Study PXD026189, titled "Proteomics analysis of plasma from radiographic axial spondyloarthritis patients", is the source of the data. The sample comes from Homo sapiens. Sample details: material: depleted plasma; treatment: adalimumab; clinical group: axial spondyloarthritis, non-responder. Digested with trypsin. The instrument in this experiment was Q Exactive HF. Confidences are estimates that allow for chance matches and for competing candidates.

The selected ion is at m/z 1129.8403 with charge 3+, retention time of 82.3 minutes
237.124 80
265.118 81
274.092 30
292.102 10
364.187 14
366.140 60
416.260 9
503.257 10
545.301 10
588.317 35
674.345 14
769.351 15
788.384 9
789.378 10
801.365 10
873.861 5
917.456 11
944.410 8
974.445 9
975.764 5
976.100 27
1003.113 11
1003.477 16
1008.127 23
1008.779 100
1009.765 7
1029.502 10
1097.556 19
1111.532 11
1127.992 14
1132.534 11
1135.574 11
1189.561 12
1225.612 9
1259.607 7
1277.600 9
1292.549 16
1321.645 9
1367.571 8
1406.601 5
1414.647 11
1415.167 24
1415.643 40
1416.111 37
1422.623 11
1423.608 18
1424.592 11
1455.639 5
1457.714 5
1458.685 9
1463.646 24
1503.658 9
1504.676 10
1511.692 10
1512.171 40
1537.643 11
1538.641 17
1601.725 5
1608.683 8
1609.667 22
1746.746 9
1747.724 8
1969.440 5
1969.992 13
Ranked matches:
1) TYVPPPFSQDLFTFHADMC(+57.02)Q(+0.98)SQNEELQR at M+1 | high
Theoretical neutral mass: 3385.5020 Da
Share of listed intensity explained: 37%
Bonds covered: 15 of 27
Species: Homo sapiens
Fragment annotation:
237.124 → a_2
265.118 → b_2
364.187 → b_3
416.260 → y_3
545.301 → y_4
674.345 → y_5
788.384 → y_6
873.861 → y_14^2+
1003.477 → y_8
1127.992 → b_19^2+
1132.534 → b_10
1292.549 → y_10
1406.601 → y_23-NH3^2+
1423.608 → y_11
1463.646 → y_24^2+
1503.658 → y_25-NH3^2+
1512.171 → y_25^2+
1538.641 → y_12
1609.667 → y_13
1746.746 → y_14